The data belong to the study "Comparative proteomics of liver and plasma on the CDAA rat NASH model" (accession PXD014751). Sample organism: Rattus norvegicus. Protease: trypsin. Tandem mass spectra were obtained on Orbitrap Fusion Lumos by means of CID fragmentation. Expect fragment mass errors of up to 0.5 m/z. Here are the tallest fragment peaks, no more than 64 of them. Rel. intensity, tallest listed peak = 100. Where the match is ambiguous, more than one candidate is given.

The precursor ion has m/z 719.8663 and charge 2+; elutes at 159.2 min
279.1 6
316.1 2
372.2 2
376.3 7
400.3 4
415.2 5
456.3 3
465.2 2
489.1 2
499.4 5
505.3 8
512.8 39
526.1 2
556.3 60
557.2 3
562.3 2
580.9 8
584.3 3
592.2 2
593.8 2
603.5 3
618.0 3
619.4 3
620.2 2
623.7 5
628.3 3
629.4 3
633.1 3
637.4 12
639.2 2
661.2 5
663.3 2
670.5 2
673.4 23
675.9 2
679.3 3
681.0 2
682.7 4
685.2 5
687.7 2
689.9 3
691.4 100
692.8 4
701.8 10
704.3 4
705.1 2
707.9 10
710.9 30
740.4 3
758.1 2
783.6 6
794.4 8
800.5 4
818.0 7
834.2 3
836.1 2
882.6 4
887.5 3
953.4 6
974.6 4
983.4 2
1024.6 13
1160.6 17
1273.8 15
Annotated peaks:
ion	m/z
y2	279.1
y4	465.2
y6	639.2
y10	983.4
b2	456.3
b4	584.3
b6	800.5
b7	887.5
b8	974.6
b10	1160.6
b11	1273.8
a4	556.3
p-H2O++	710.9
Proposed peptide: [TMT6plex]-IIGATDSSGELM[Oxidation] (prob. 90%)
Mass error: -3.0 ppm; Explained intensity: 29%; Backbone bonds with an ion: 7 of 11; Precursor neutral mass: 1437.718 Da